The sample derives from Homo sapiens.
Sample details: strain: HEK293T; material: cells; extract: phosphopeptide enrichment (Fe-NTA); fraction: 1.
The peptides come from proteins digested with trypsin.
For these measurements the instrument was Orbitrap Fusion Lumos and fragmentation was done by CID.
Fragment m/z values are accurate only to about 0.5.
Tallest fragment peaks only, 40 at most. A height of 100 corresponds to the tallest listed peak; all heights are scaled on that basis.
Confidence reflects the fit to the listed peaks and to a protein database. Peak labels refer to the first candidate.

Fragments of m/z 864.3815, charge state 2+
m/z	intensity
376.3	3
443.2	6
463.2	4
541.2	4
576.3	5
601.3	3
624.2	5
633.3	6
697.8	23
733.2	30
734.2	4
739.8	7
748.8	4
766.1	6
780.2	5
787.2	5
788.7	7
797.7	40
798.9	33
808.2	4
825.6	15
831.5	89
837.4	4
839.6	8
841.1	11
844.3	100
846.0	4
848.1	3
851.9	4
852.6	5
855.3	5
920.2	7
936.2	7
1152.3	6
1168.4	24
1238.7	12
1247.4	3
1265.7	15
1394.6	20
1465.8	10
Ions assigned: 463.2 y4; 576.3 y5; 920.2 y8; 541.2 b3; 808.2 b6; 936.2 b7; 1152.3 b9; 1265.7 b10; 1394.6 b11; 1465.8 b12; 443.2 b3-H3PO4; 1247.4 b10-H2O; 780.2 a6; 855.3 precursor-H2O++
Peptide call: [+229.1629]-GSS[+79.9663]PGIQDTLEAED (prob. 70%); [+229.1629]-GS[+79.9663]SPGIQDTLEAED (prob. 20%)
Positional isomers that this scan does not fully resolve.
Measured neutral mass: 1726.748 Da